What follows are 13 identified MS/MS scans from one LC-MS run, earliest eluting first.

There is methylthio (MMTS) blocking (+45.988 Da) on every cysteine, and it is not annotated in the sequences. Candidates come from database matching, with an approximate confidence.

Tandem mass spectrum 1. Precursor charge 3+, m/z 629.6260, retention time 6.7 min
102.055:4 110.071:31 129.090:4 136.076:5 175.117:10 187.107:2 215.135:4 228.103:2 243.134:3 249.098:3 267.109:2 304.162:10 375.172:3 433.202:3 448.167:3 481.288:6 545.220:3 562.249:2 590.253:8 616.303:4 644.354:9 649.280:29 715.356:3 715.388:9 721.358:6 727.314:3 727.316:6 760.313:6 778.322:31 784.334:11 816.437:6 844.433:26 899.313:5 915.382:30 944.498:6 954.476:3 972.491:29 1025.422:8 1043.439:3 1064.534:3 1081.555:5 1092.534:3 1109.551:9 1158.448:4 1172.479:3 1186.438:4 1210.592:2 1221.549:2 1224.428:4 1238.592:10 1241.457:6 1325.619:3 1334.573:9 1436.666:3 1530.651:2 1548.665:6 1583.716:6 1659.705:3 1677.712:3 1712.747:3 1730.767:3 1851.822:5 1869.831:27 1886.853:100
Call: RPVQYAEQHESEEER [99%]
Peaks accounted for:
| m/z | ion |
|---|---|
| 175.117 | y1 |
| 304.162 | y2 |
| 433.202 | y3 |
| 562.249 | y4 |
| 649.280 | y5 |
| 778.322 | y6 |
| 915.382 | y7 |
| 1043.439 | y8 |
| 1172.479 | y9 |
| 1730.767 | y14 |
| 481.288 | b4 |
| 644.354 | b5 |
| 715.388 | b6 |
| 844.433 | b7 |
| 972.491 | b8 |
| 1109.551 | b9 |
| 1238.592 | b10 |
| 1325.619 | b11 |
| 1583.716 | b13 |
| 1712.747 | b14 |
| 545.220 | y4-NH3 |
| 760.313 | y6-H2O |
| 1025.422 | y8-H2O |
| 954.476 | b8-H2O |
| 1092.534 | b9-NH3 |
| 1436.666 | b12-H2O |
| 816.437 | a7 |
| 944.498 | a8 |
| 1081.555 | a9 |
| 1210.592 | a10 |
| 1886.853 | prec |
| 249.098 | int. HE-H2O |
| 267.109 | int. HE |
| 102.055 | Imm-E |
| 110.071 | Imm-H |
| 136.076 | Imm-Y |

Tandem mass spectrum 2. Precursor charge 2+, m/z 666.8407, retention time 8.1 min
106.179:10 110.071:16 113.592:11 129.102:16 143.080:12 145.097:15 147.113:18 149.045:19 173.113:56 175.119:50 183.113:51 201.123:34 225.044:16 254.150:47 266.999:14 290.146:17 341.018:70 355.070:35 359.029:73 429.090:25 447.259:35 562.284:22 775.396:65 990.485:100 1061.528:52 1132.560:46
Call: VTAASQNVDSVNK [99%]
Peaks accounted for:
| m/z | ion |
|---|---|
| 147.113 | y1 |
| 447.259 | y4 |
| 562.284 | y5 |
| 775.396 | y7 |
| 990.485 | y9 |
| 1061.528 | y10 |
| 1132.560 | y11 |
| 201.123 | b2 |
| 129.102 | y1-H2O |
| 183.113 | b2-H2O |
| 254.150 | b3-H2O |
| 143.080 | int. AA |

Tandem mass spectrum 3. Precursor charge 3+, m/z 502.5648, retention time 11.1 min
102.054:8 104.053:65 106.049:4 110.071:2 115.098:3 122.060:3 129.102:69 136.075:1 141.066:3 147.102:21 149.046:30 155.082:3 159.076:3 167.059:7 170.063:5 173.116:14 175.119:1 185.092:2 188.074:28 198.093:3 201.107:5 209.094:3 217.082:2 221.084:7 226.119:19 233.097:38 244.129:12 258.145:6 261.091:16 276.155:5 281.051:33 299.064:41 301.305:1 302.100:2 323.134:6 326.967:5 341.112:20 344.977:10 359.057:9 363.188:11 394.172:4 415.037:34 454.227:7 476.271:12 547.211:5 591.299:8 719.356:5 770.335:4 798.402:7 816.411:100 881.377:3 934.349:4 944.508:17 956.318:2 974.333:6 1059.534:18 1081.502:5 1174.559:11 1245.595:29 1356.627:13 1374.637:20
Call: MEADDKPQDLSEK [99%]
Peaks accounted for:
| m/z | ion |
|---|---|
| 276.155 | y2 |
| 363.188 | y3 |
| 476.271 | y4 |
| 591.299 | y5 |
| 719.356 | y6 |
| 816.411 | y7 |
| 944.508 | y8 |
| 1059.534 | y9 |
| 1174.559 | y10 |
| 1245.595 | y11 |
| 1374.637 | y12 |
| 261.091 | b2 |
| 394.172 | b7(2+) |
| 129.102 | y1-H2O |
| 258.145 | y2-H2O |
| 798.402 | y7-H2O |
| 1356.627 | y12-H2O |
| 233.097 | a2 |
| 217.082 | int. SE |
| 226.119 | int. PQ |
| 244.129 | int. DK |
| 302.100 | int. ADD |
| 454.227 | int. PQDL |
| 102.054 | Imm-E |
| 104.053 | Imm-M |

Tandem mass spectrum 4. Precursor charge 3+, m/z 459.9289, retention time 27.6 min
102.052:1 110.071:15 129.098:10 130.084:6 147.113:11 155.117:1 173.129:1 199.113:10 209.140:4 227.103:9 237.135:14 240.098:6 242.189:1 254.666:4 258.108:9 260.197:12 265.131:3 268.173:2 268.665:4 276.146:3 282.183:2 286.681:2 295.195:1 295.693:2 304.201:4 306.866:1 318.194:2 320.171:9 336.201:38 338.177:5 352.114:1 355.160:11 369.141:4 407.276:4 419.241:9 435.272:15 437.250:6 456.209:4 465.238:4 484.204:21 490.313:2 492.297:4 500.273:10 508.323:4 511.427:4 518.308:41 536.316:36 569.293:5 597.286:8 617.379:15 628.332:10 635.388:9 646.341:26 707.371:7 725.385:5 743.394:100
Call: VVHVTVPEQELK [98%]
Peaks accounted for:
| m/z | ion |
|---|---|
| 147.113 | y1 |
| 260.197 | y2 |
| 646.341 | y5 |
| 743.394 | y6 |
| 336.201 | b3 |
| 435.272 | b4 |
| 536.316 | b5 |
| 268.665 | b5(2+) |
| 635.388 | b6 |
| 318.194 | b6(2+) |
| 130.084 | y1-NH3 |
| 500.273 | y4-NH3 |
| 628.332 | y5-H2O |
| 725.385 | y6-H2O |
| 518.308 | b5-H2O |
| 617.379 | b6-H2O |
| 407.276 | a4 |
| 508.323 | a5 |
| 209.140 | int. VH-CO |
| 227.103 | int. PE |
| 237.135 | int. VH |
| 240.098 | int. EQ-H2O |
| 258.108 | int. EQ |
| 355.160 | int. PEQ |
| 437.250 | int. VHVT |
| 484.204 | int. PEQE |
| 597.286 | int. PEQEL |
| 110.071 | Imm-H |

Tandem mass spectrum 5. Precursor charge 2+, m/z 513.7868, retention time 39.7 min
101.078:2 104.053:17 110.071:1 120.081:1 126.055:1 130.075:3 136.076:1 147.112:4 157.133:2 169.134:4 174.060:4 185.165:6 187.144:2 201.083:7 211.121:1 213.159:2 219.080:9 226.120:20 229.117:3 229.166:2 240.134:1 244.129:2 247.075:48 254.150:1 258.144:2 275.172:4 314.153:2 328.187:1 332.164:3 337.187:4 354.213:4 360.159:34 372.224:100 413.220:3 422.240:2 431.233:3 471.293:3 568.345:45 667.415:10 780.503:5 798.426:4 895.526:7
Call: MDLVPVPQK [99%]
Peaks accounted for:
| m/z | ion |
|---|---|
| 147.112 | y1 |
| 275.172 | y2 |
| 372.224 | y3 |
| 471.293 | y4 |
| 568.345 | y5 |
| 667.415 | y6 |
| 780.503 | y7 |
| 895.526 | y8 |
| 247.075 | b2 |
| 360.159 | b3 |
| 258.144 | y2-NH3 |
| 354.213 | y3-H2O |
| 219.080 | a2 |
| 332.164 | a3 |
| 185.165 | int. LV-CO |
| 213.159 | int. LV |
| 226.120 | int. PQ |
| 229.117 | int. DL |
| 328.187 | int. DLV |
| 422.240 | int. PVPQ |
| 104.053 | Imm-M |

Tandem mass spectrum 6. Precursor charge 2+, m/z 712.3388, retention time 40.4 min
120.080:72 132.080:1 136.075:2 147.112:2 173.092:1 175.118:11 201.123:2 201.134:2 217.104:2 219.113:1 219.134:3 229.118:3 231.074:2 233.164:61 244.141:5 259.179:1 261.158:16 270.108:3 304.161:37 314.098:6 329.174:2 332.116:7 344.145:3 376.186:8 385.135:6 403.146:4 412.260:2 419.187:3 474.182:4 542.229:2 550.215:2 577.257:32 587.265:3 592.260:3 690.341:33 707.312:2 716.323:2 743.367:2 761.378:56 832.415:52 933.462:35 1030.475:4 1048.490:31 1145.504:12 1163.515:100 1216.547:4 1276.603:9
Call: FLDDTAALSADER [99%]
Peaks accounted for:
| m/z | ion |
|---|---|
| 175.118 | y1 |
| 304.161 | y2 |
| 419.187 | y3 |
| 577.257 | y5 |
| 690.341 | y6 |
| 761.378 | y7 |
| 832.415 | y8 |
| 933.462 | y9 |
| 1048.490 | y10 |
| 1163.515 | y11 |
| 1276.603 | y12 |
| 261.158 | b2 |
| 376.186 | b3 |
| 592.260 | b5 |
| 743.367 | y7-H2O |
| 1030.475 | y10-H2O |
| 1145.504 | y11-H2O |
| 716.323 | b7-H2O |
| 233.164 | a2 |
| 173.092 | int. TA |
| 201.123 | int. LS |
| 229.118 | int. LD |
| 344.145 | int. LDD |
| 403.146 | int. DDTA |
| 120.080 | Imm-F |

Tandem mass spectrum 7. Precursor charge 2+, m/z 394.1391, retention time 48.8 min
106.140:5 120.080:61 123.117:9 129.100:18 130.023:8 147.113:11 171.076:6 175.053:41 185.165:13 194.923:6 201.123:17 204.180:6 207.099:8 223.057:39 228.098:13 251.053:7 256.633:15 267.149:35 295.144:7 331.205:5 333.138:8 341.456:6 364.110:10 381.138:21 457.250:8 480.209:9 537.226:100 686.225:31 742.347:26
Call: TCGVCGR [99%]
Peaks accounted for:
| m/z | ion |
|---|---|
| 381.138 | y3 |
| 480.209 | y4 |
| 537.226 | y5 |
| 686.225 | y6 |
| 251.053 | b2 |
| 364.110 | y3-NH3 |
| 223.057 | a2 |

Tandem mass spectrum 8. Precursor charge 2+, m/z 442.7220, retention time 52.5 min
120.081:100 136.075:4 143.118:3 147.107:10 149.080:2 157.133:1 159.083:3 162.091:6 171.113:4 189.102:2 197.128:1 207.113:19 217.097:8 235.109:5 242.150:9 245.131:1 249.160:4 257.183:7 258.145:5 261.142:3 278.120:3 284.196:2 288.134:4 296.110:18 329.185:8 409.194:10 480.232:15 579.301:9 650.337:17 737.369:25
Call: FSAVALCK [99%]
Peaks accounted for:
| m/z | ion |
|---|---|
| 296.110 | y2 |
| 409.194 | y3 |
| 480.232 | y4 |
| 579.301 | y5 |
| 650.337 | y6 |
| 737.369 | y7 |
| 235.109 | b2 |
| 217.097 | b2-H2O |
| 288.134 | b3-H2O |
| 207.113 | a2 |
| 143.118 | int. AV-CO |
| 171.113 | int. AV |
| 242.150 | int. AVA |
| 258.145 | int. SAV |
| 284.196 | int. VAL |
| 329.185 | int. SAVA |
| 120.081 | Imm-F |

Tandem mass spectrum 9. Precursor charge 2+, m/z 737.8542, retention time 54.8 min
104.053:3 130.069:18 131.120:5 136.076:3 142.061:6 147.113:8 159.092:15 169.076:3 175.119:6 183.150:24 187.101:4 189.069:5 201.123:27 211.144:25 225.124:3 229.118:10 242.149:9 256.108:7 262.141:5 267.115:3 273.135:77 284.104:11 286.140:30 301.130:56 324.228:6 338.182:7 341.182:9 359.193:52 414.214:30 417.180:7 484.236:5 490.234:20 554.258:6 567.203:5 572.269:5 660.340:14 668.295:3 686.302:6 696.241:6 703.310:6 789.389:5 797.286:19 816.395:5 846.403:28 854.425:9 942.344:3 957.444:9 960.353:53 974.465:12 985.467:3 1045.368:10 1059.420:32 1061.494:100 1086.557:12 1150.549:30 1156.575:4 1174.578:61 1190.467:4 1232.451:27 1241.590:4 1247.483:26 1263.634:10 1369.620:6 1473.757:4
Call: NWISQGEGLMPDK [99%]
Peaks accounted for:
| m/z | ion |
|---|---|
| 147.113 | y1 |
| 262.141 | y2 |
| 359.193 | y3 |
| 490.234 | y4 |
| 660.340 | y6 |
| 789.389 | y7 |
| 846.403 | y8 |
| 974.465 | y9 |
| 1061.494 | y10 |
| 1174.578 | y11 |
| 301.130 | b2 |
| 414.214 | b3 |
| 985.467 | b9 |
| 341.182 | y3-H2O |
| 957.444 | y9-NH3 |
| 1156.575 | y11-H2O |
| 284.104 | b2-NH3 |
| 273.135 | a2 |
| 201.123 | int. IS |
| 104.053 | Imm-M |
| 159.092 | Imm-W |
Likely co-fragmented peptide: DIGMVYTEQCDR, 2+, precursor 738.30. Ions: y1 175.119, b2 229.118, b3 286.140, b4 417.180, y4 567.203, y5 696.241, y7 960.353, y8 1059.420, y9 1190.467, y10 1247.483

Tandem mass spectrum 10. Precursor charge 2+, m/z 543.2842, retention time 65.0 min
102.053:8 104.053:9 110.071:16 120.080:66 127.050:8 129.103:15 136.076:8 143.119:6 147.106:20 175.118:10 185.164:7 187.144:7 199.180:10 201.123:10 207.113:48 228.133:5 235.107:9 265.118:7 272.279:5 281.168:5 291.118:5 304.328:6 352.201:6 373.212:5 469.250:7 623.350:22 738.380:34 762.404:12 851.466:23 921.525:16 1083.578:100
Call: SFIDTFISR [98%]
Peaks accounted for:
| m/z | ion |
|---|---|
| 175.118 | y1 |
| 623.350 | y5 |
| 738.380 | y6 |
| 851.466 | y7 |
| 235.107 | b2 |
| 207.113 | a2 |
| 201.123 | int. IS |
| 120.080 | Imm-F |

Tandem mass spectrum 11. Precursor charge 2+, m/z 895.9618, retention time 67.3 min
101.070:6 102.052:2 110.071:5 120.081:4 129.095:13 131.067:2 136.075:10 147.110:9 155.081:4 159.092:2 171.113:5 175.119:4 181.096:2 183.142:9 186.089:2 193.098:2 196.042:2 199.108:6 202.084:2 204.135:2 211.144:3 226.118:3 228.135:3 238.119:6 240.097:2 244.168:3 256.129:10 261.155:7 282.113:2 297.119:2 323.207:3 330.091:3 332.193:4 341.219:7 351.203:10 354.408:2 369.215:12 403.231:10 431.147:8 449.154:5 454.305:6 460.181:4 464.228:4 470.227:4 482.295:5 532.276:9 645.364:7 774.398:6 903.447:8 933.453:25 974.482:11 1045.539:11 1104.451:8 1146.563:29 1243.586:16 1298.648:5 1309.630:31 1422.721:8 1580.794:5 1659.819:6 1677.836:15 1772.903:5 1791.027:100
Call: LPGTIYTAAEEIEAAGGK [99%]
Peaks accounted for:
| m/z | ion |
|---|---|
| 204.135 | y2 |
| 261.155 | y3 |
| 332.193 | y4 |
| 403.231 | y5 |
| 532.276 | y6 |
| 774.398 | y8 |
| 903.447 | y9 |
| 974.482 | y10 |
| 1309.630 | y13 |
| 1422.721 | y14 |
| 1580.794 | y16 |
| 1677.836 | y17 |
| 211.144 | b2 |
| 369.215 | b4 |
| 482.295 | b5 |
| 645.364 | b6 |
| 1146.563 | b11 |
| 1659.819 | y17-H2O |
| 351.203 | b4-H2O |
| 341.219 | a4 |
| 454.305 | a5 |
| 186.089 | int. AGG |
| 238.119 | int. PGT-H2O |
| 256.129 | int. PGT |
| 136.075 | Imm-Y |

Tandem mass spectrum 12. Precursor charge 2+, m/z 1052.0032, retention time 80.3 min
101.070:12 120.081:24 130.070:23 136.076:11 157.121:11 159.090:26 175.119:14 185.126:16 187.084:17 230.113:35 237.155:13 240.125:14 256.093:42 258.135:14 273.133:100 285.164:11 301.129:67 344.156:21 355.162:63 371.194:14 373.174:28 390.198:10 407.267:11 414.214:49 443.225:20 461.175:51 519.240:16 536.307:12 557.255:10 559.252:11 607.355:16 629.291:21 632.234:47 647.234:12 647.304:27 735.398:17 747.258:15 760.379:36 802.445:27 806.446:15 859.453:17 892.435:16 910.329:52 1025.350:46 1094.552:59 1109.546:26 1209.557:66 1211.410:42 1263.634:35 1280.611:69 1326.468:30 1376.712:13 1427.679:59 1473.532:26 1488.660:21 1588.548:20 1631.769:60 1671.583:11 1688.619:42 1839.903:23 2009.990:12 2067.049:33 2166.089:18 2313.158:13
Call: DASVVGFFADGGSSAQAEFLK [99%]
Peaks accounted for:
| m/z | ion |
|---|---|
| 407.267 | y3 |
| 536.307 | y4 |
| 607.355 | y5 |
| 735.398 | y6 |
| 806.446 | y7 |
| 1094.552 | y11 |
| 1209.557 | y12 |
| 1280.611 | y13 |
| 1427.679 | y14 |
| 1631.769 | y16 |
| 373.174 | b4 |
| 256.093 | b3-H2O |
| 355.162 | b4-H2O |
| 101.070 | Imm-Q |
| 120.081 | Imm-F |

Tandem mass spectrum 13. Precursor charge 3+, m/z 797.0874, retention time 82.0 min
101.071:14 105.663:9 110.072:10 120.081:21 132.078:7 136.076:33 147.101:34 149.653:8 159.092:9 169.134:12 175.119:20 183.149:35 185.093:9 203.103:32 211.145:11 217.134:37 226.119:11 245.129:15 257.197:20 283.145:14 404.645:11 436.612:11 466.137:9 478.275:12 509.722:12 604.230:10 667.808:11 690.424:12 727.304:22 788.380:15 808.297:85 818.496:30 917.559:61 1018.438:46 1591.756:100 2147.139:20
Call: AIVHGVIAGVPIPFPIPNEDGCK [90%]
Peaks accounted for:
| m/z | ion |
|---|---|
| 808.297 | y7 |
| 404.645 | y7(2+) |
| 1018.438 | y9 |
| 509.722 | y9(2+) |
| 478.275 | b5 |
| 690.424 | b7 |
| 818.496 | b9 |
| 917.559 | b10 |
| 110.072 | Imm-H |
| 120.081 | Imm-F |

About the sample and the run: Species sampled: Acipenser baerii. Proteins were cut into peptides with trypsin. MS instrument: Orbitrap Exploris 480.